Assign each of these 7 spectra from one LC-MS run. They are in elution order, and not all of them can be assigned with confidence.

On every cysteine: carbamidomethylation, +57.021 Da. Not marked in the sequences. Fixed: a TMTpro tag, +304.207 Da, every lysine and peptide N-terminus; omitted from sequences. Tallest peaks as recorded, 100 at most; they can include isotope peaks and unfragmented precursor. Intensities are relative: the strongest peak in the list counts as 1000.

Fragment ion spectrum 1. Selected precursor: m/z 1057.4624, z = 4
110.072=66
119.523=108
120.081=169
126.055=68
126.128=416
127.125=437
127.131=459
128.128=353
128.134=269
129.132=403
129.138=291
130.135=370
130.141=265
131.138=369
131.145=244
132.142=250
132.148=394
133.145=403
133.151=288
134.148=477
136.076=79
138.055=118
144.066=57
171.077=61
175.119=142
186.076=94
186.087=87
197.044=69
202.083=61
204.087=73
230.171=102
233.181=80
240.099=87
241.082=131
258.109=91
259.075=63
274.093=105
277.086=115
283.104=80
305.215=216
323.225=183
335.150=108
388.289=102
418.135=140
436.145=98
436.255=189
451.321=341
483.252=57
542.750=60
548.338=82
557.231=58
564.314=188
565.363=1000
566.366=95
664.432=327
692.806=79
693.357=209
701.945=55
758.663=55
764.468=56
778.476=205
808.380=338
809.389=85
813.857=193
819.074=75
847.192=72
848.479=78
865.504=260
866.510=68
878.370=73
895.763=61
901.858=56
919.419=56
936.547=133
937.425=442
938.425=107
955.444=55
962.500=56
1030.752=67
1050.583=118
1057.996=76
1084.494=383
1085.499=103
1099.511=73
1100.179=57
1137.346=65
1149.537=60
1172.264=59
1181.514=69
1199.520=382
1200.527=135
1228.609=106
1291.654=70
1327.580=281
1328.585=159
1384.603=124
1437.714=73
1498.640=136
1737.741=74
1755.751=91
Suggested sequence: MQEDEFDQGNQEQEDNSNAEM(+15.99)EEENASNVNK
Posterior probability: 0.99
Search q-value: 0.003 | Protein match: SPARC-like protein 1 (SPARCL1, Q14515)
Peak assignments:
* 451.321 = y1
* 565.363 = y2
* 664.432 = y3
* 778.476 = y4
* 865.504 = y5
* 936.547 = y6
* 1050.583 = y7
* 1437.714 = y10
* 436.255 = b1
* 564.314 = b2
* 693.357 = b3
* 808.380 = b4
* 937.425 = b5
* 1084.494 = b6
* 1199.520 = b7
* 1327.580 = b8
* 1384.603 = b9
* 1498.640 = b10
* 1755.751 = b12
* 548.338 = y2-NH3
* 848.479 = y5-NH3
* 1291.654 = y9-NH3
* 919.419 = b5-H2O
* 1181.514 = b7-H2O
* 1737.741 = b12-H2O
* 186.087 = int QG
* 202.083 = int NS
* 240.099 = int QE-H2O
* 258.109 = int QE
* 259.075 = int EM(+15.99)-H2O
* 277.086 = int EM(+15.99)
* 120.081 = imm(F)
* 305.215 = whole tag
* 126.128 = reporter
* 127.125 = reporter
* 127.131 = reporter
* 128.128 = reporter
* 128.134 = reporter
* 129.132 = reporter
* 129.138 = reporter
* 130.135 = reporter
* 130.141 = reporter
* 131.138 = reporter
* 131.145 = reporter
* 132.142 = reporter
* 132.148 = reporter
* 133.145 = reporter
* 133.151 = reporter
* 134.148 = reporter
* 566.366 = y2 iso1
* 809.389 = b4 iso1
* 866.510 = y5 iso1
* 938.425 = b5 iso1
* 1085.499 = b6 iso1
* 1200.527 = b7 iso1
* 1328.585 = b8 iso1

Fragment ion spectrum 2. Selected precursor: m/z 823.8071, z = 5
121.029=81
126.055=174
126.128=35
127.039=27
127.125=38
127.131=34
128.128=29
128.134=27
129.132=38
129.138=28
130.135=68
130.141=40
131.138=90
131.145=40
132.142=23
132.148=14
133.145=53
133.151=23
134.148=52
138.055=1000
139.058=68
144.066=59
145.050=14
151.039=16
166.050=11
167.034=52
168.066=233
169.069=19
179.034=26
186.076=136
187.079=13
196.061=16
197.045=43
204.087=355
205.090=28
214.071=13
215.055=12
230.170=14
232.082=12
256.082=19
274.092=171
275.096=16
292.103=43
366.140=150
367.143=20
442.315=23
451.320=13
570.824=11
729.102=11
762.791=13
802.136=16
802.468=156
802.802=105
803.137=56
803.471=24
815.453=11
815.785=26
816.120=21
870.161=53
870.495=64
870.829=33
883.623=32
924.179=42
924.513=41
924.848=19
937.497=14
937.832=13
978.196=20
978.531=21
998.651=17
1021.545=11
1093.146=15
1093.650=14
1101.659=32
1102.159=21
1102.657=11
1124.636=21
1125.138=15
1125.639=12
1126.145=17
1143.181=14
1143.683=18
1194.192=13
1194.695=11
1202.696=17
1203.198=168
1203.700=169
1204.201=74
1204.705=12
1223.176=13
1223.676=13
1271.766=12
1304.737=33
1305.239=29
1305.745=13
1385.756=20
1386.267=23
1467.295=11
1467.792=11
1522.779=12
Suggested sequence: none found

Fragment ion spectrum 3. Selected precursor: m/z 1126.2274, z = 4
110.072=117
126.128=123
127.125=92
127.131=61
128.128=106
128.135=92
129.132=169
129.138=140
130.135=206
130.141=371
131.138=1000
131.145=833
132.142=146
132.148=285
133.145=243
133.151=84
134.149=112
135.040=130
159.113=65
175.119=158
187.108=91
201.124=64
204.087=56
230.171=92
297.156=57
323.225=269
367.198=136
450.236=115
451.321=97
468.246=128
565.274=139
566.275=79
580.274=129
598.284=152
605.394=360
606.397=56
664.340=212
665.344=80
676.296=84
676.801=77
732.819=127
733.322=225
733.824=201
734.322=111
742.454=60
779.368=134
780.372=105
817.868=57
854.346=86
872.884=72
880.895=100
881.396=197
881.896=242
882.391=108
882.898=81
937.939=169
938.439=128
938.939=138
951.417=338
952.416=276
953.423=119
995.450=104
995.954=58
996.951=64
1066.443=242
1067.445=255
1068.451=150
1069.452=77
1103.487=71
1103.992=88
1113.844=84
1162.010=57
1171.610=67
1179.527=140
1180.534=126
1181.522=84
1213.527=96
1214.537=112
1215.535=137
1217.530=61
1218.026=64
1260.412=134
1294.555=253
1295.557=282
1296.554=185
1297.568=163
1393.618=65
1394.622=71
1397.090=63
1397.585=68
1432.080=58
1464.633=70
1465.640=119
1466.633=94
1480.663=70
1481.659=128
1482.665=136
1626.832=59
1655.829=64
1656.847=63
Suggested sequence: CDNCPYVHNPAQIDTDNNGEGDACSVDIDGDDVFNER
Posterior probability: 0.99
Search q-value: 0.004 | Protein match: Thrombospondin-2 (THBS2, P35442)
Peak assignments:
* 175.119 = y1
* 565.274 = y4
* 664.340 = y5
* 779.368 = y6
* 1066.443 = y9
* 1179.527 = y10
* 1294.555 = y11
* 1393.618 = y12
* 1480.663 = y13
* 580.274 = b2
* 854.346 = b4
* 1213.527 = b7
* 1464.633 = b9
* 732.819 = b9++
* 880.895 = b12++
* 297.156 = int PAQ
* 110.072 = imm(H)
* 126.128 = reporter
* 127.125 = reporter
* 127.131 = reporter
* 128.128 = reporter
* 128.135 = reporter
* 129.132 = reporter
* 129.138 = reporter
* 130.135 = reporter
* 130.141 = reporter
* 131.138 = reporter
* 131.145 = reporter
* 132.142 = reporter
* 132.148 = reporter
* 133.145 = reporter
* 133.151 = reporter
* 134.149 = reporter
* 566.275 = y4 iso1
* 665.344 = y5 iso1
* 733.322 = b9++ iso1
* 733.824 = b9++ iso2
* 734.322 = b9++ iso3
* 780.372 = y6 iso1
* 881.396 = b12++ iso1
* 881.896 = b12++ iso2
* 882.391 = b12++ iso3
* 1067.445 = y9 iso1
* 1068.451 = y9 iso2
* 1069.452 = y9 iso3
* 1180.534 = y10 iso1
* 1214.537 = b7 iso1
* 1215.535 = b7 iso2
* 1295.557 = y11 iso1
* 1296.554 = y11 iso2
* 1297.568 = y11 iso3
* 1394.622 = y12 iso1
* 1465.640 = b9 iso1
* 1466.633 = b9 iso2

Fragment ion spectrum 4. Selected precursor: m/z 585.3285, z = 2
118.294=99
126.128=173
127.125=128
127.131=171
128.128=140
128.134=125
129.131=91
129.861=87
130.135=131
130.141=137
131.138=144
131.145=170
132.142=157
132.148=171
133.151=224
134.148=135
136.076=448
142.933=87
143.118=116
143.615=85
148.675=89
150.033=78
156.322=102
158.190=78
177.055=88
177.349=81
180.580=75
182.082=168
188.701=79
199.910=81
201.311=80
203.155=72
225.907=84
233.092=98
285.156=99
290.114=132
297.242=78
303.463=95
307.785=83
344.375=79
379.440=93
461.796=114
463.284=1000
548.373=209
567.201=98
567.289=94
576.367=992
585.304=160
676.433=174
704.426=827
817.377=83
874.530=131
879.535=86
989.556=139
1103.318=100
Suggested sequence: no reliable match

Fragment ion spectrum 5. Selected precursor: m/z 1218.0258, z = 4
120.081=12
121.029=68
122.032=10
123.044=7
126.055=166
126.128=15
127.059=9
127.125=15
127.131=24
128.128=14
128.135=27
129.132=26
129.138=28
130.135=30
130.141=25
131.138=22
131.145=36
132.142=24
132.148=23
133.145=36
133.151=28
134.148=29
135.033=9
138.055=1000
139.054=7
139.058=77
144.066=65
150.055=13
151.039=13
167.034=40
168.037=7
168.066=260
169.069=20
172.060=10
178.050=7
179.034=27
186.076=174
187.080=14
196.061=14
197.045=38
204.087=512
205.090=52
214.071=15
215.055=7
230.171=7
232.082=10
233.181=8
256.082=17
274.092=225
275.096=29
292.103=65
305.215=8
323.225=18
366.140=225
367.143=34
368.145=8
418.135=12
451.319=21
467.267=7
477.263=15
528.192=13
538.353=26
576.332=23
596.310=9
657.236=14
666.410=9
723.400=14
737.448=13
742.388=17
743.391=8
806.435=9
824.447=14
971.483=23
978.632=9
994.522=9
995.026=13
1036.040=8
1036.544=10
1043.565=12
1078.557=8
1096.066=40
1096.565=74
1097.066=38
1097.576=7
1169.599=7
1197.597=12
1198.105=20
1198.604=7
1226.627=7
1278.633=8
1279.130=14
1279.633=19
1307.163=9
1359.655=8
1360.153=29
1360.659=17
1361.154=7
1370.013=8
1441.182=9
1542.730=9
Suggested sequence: unknown

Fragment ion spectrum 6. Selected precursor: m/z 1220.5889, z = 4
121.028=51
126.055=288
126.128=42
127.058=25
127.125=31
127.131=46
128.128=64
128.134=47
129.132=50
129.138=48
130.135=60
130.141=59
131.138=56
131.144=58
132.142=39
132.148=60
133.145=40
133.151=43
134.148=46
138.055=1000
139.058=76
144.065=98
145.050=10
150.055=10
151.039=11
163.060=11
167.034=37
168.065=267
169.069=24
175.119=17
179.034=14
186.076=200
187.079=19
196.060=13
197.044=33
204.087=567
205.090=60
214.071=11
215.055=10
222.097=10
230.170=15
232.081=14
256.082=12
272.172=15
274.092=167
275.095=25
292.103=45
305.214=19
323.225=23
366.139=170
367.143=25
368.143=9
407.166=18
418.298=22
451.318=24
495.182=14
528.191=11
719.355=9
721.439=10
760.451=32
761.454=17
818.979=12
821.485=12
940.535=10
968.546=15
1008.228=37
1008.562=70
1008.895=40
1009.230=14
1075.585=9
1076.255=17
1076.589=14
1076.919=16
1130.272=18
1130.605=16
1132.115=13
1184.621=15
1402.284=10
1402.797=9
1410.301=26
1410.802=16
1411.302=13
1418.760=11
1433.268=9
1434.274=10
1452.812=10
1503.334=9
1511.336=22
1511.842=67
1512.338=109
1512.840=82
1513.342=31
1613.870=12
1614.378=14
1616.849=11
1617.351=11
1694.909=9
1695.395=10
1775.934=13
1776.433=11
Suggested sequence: no reliable match

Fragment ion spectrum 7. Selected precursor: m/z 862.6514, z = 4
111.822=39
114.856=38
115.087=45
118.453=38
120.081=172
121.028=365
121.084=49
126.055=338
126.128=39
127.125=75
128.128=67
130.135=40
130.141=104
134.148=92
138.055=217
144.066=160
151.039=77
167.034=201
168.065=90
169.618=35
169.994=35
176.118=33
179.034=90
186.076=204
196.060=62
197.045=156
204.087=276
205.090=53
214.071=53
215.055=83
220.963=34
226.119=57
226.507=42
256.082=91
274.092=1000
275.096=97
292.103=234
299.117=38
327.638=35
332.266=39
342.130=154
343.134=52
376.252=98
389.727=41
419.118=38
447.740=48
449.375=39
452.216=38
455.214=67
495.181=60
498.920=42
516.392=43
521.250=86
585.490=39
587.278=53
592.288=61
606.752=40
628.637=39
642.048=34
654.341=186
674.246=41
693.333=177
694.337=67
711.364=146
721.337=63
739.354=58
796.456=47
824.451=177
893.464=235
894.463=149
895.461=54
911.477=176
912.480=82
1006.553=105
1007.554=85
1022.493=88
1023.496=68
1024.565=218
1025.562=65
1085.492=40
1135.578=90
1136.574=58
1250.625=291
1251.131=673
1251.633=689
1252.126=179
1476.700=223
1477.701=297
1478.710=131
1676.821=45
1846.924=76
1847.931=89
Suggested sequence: not identified

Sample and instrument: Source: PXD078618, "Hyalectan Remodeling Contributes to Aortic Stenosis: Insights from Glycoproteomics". Source species: Homo sapiens. Experimental condition: material: aortic valve leaflet; extract: guanidine HCl extract, glycopeptide enriched (HILIC-Z); multiplexed groups: control valve, noncalcified and calcified regions of diseased valve, pooled reference. The protease here was trypsin. Precursors were fragmented using HCD; instrument: Orbitrap Ascend.